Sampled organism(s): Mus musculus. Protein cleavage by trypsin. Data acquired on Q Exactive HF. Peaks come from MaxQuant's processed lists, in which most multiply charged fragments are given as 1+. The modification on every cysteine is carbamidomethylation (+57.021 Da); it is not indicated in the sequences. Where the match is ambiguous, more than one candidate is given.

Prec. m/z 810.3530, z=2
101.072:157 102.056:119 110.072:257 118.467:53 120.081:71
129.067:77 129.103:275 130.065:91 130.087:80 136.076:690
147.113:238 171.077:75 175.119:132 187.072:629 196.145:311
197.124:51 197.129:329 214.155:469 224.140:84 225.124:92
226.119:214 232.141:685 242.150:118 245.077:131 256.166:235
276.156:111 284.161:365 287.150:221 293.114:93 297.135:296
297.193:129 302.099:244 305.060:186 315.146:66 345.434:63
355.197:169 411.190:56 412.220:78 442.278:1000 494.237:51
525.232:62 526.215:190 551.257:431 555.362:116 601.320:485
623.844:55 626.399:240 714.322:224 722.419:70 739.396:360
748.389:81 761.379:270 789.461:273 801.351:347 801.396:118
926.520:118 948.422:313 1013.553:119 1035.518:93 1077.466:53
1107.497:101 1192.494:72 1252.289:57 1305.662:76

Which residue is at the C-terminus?
Arginine, written R.

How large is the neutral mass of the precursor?
Evaluating 2 × (m/z − 1.00728) gives 1618.691 Da.

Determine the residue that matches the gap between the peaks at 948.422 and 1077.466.
The match is glutamate (E): gap 129.044, residue mass 129.043.

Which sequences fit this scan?
QLGEDEFSYGFDGR (confidence 99%)

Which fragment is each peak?
ion	m/z
a1	101.072
imm E	102.056
imm F	120.081
imm Y	136.076
y1	175.119
a2	214.155
b2-H2O	224.140
b2-NH3	225.124
y2	232.141
b2	242.150
int. GED	302.099
b4-NH3	411.190
y4	494.237
b5-H2O	525.232
b5-NH3	526.215
y5	551.257
y6	714.322
y7	801.351
y8	948.422
y9	1077.466
y10	1192.494

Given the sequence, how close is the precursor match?
From the calculated m/z, 810.3523, an error of +0.9 ppm follows.

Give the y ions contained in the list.
y1, y2, y4, y5, y6, y7, y8, y9 and y10.

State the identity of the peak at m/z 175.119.
What appears at m/z 175.119 is y1, namely the last residue (R), charge 1+.